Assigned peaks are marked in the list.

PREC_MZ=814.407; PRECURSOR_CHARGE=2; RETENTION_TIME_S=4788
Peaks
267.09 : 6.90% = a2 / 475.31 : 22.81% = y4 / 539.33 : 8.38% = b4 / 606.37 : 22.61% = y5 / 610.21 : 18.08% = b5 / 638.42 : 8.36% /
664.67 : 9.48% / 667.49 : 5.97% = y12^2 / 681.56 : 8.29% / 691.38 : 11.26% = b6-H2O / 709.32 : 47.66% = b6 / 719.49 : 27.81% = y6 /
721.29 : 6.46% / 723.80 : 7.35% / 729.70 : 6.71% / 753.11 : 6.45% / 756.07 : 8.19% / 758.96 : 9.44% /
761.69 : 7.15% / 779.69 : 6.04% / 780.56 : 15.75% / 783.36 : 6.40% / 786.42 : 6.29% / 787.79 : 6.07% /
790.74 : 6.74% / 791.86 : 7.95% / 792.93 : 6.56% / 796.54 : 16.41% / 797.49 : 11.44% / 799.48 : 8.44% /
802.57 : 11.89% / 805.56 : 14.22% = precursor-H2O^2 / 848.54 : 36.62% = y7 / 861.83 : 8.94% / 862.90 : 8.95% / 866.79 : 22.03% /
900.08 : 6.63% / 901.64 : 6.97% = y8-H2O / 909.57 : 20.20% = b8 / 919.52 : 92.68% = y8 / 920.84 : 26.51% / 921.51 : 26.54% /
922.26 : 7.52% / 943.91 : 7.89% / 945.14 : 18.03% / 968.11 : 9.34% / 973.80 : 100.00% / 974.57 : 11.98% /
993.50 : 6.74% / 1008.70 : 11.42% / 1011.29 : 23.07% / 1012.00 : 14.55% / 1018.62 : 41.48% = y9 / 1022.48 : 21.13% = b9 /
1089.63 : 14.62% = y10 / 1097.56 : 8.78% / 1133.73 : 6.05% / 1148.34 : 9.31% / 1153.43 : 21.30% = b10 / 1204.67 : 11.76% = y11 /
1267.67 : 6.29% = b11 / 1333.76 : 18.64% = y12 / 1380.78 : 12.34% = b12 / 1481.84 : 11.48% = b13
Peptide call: FFEN(deam)AVAELMNLTK 0.99
Matched intensity: 49%
Taxon: Butyrivibrio fibrisolvens

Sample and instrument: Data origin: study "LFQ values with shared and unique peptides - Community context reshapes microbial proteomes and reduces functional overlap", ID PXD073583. Experimental condition: medium: YCFA medium. Proteins were cut into peptides with trypsin. The spectra were recorded with CID fragmentation. MS2 resolution: low (0.5 m/z tolerance).